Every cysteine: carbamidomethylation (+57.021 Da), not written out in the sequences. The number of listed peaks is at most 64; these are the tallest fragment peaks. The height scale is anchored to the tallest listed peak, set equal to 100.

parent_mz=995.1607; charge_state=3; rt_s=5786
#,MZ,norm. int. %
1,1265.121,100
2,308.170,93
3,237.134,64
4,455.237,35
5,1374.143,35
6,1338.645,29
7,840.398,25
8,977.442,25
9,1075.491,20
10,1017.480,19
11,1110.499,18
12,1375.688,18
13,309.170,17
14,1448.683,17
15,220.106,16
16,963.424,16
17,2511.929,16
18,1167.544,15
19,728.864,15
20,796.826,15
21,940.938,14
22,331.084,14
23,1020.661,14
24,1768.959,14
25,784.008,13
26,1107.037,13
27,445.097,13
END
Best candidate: VHAFPVLADGSLEQAVTEAAHSGTGPHER (probable, 90%)
Chemical formula: C129H199N39O43
Precursor mass error: +0.6 ppm
Share of listed intensity explained: 62%
Cleavages seen: 8 of 28
Protein: 6-phosphogluconolactonase (BATR1942_04190, A0ABN3Z899)
Protein positions: 114-142
Measured neutral mass: 2982.460 Da
Order not shown by the fragments: V1-H2, P5-L7, A8-D9, G10-A15, V16-A20, S22-R29
Identified fragments: b2 = 237.134 | b3 = 308.170 | b4 = 455.237 | y8 = 840.398 | y9 = 977.442 | y20^2 = 1017.480 | b22-H2O^2 = 1107.037 | y22^2 = 1110.499 | y25^2 = 1265.121 | y26^2 = 1338.645 | y14 = 1448.683

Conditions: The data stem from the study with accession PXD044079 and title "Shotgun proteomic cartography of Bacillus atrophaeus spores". Sample source (organism): Bacillus atrophaeus ATCC 9372. Recorded for this sample: strain: ATCC 9372; material: spores; extract: SDS-PAGE single band, trypsin digest. Protein cleavage by trypsin. The experiment used Q Exactive HF as its mass spectrometer.